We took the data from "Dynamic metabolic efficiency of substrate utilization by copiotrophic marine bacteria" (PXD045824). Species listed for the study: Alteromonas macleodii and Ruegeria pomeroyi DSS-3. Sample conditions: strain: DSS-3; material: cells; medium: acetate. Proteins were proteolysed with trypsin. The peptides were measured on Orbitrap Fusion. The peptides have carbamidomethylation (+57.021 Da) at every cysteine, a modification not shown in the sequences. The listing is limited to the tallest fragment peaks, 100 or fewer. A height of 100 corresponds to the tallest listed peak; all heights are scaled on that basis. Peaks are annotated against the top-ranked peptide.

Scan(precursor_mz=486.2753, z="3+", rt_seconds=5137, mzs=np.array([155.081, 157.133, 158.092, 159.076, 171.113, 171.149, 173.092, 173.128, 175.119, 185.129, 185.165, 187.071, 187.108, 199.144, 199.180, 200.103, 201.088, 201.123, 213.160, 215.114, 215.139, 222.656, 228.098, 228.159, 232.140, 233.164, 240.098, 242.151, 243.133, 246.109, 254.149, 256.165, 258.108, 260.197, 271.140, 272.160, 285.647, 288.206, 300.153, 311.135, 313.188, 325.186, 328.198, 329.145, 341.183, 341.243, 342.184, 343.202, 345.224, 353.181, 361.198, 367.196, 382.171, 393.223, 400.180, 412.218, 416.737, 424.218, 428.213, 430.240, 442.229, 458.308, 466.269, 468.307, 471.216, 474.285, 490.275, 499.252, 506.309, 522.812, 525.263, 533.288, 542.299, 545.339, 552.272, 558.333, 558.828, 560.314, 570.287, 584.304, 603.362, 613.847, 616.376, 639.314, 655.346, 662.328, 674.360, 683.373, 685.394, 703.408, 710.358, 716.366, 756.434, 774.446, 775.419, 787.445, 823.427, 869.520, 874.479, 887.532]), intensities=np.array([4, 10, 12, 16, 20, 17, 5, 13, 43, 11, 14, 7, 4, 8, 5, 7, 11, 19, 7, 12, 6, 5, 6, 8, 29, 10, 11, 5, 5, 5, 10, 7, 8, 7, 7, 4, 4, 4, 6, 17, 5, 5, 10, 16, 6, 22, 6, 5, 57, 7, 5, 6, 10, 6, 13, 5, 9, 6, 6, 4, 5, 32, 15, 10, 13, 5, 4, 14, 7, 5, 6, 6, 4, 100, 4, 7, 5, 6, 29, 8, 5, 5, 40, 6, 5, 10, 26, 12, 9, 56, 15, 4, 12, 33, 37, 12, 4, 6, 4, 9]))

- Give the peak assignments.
  175.119 y1 | 232.140 y2 | 345.224 y3 | 458.308 y4 | 545.339 y5 | 616.376 y6 | 703.408 y7 | 774.446 y8 | 887.532 y9 | 171.113 b2 | 300.153 b3 | 428.213 b4 | 499.252 b5 | 570.287 b6 | 683.373 b7 | 158.092 y1-17 | 215.114 y2-17 | 328.198 y3-17 | 685.394 y7-18 | 343.202 y7-18^2 | 756.434 y8-18 | 869.520 y9-18 | 552.272 b6-18 | 823.427 b9-18 | 272.160 a3 | 157.133 internal AL-28 | 159.076 internal AS | 173.092 internal AE-28 | 173.128 internal SL-28 | 185.129 internal AL | 200.103 internal QA | 201.088 internal AE | 201.123 internal SL | 228.098 internal SAS-18 | 240.098 internal EQ-18 | 246.109 internal SAS | 256.165 internal AAL | 258.108 internal EQ | 271.140 internal QAA | 311.135 internal AEQ-18 | 329.145 internal AEQ | 400.180 internal AEQA

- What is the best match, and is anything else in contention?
  * VAEQAALASASLIGR | 0.99

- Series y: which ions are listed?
  y1, y2, y3, y4, y5, y6, y7, y8 and y9.

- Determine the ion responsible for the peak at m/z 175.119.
  The m/z 175.119 peak is y1, meaning the last residue (R), charge 1+.

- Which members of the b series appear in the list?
  b2, b3, b4, b5, b6 and b7.

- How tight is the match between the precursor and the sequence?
  The computed m/z is 486.2755; the error is therefore -0.3 ppm.